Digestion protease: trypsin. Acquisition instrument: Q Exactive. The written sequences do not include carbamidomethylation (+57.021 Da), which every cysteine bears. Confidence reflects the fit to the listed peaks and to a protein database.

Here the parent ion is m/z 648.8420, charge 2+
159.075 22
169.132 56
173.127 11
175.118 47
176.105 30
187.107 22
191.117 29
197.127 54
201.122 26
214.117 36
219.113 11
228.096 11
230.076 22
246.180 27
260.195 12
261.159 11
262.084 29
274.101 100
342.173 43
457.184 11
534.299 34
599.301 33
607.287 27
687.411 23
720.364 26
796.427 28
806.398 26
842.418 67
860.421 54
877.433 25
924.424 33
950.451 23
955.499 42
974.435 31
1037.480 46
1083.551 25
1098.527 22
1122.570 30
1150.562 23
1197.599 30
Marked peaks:
y2 +IK	260.20
y5 +TE(na)S	599.30
y8 +GSV	842.42
y9 +I	955.50
y10 +Q	1083.55
y11 +N	1197.60
b2 +VN	214.12
b3 +Q	342.17
b9	950.45
b10 +S	1037.48
b11 +I	1150.56
a11	1122.57
Peptide call: VNQIGSVTESIK + a sodium ion in place of a proton (+21.982 Da) (site open)
Probability correct: 0.90
Measured neutral mass: 1295.669 Da